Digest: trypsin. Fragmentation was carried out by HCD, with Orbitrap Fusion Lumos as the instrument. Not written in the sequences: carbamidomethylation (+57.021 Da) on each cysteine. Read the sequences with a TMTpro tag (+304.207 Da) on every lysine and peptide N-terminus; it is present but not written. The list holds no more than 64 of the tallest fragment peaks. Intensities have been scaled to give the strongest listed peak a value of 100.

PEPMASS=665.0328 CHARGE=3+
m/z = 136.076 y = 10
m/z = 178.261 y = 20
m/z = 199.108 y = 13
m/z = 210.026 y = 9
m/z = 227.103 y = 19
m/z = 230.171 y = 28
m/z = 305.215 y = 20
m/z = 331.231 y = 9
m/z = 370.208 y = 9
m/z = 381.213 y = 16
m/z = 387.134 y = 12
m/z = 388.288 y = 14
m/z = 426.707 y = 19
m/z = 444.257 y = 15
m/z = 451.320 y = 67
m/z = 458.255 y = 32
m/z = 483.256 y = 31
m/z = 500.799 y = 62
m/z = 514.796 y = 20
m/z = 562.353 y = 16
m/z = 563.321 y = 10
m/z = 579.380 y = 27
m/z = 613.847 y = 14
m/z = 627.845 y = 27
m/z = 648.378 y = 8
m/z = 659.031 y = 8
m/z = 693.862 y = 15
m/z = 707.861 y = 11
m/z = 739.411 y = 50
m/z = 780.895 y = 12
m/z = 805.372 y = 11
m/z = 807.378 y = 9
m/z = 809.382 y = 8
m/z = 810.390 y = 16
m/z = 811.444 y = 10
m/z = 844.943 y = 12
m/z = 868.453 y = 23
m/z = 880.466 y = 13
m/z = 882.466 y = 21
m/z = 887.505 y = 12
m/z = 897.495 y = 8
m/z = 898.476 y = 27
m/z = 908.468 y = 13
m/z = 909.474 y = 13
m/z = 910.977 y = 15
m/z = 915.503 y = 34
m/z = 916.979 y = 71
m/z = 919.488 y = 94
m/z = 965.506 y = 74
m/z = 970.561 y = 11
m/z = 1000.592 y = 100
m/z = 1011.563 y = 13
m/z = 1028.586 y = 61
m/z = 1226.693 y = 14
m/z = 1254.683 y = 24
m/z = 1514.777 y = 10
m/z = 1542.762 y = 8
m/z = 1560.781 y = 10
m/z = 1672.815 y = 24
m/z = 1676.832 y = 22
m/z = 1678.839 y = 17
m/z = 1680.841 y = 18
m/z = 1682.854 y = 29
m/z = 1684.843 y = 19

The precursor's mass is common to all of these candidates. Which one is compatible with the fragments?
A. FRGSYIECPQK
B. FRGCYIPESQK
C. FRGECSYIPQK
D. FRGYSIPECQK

Best fit: D
Matches (b and y ions) = 10 for A, 4 for B, 4 for C and 16 for D.

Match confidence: confident, 99%
Matched peaks:
- 451.320: y1
- 579.380: y2
- 739.411: y3
- 370.208: y3++
- 868.453: y4
- 965.506: y5
- 483.256: y5++
- 915.503: b5
- 458.255: b5++
- 1028.586: b6
- 514.796: b6++
- 563.321: b7++
- 1254.683: b8
- 627.845: b8++
- 707.861: b9++
- 1542.762: b10
- 562.353: y2-NH3
- 648.378: b3-NH3
- 811.444: b4-NH3
- 897.495: b5-H2O
- 898.476: b5-NH3
- 1011.563: b6-NH3
- 887.505: a5
- 1000.592: a6
- 1226.693: a8
- 1514.777: a10
- 659.031: precursor-H2O+++
- 199.108: internal PE-CO
- 227.103: internal PE
- 387.134: internal PEC
- 136.076: immonium Y
- 305.215: cleaved tag